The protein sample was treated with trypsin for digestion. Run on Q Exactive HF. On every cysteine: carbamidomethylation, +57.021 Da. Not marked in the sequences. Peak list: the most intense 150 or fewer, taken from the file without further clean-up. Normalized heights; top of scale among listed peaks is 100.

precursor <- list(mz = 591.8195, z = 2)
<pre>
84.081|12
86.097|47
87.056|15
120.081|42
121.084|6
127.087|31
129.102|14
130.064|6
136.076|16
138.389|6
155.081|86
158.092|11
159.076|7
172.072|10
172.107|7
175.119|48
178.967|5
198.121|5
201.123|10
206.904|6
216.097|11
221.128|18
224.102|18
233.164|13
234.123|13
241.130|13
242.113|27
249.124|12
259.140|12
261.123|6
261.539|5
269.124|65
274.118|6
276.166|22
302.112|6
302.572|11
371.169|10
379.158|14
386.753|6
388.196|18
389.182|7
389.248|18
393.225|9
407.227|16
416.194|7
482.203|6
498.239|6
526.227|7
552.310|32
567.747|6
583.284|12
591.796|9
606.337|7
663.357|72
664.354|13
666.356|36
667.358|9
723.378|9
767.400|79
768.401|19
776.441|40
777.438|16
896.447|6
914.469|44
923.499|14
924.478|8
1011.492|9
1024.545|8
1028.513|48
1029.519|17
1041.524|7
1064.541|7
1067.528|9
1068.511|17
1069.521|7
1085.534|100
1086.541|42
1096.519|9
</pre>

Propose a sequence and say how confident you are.
- ASTFIGNVFAR (prob. 99%)

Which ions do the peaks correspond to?
Imm-L/I 86.10; Imm-N 87.06; Imm-F 120.08; Imm-F iso1 121.08; y1-NH3 158.09; b2 159.08; y1 175.12; b3-H2O 242.11; b4-H2O 389.18; y3 393.23; y5 606.34; y6 663.36; y7 776.44; y7 iso1 777.44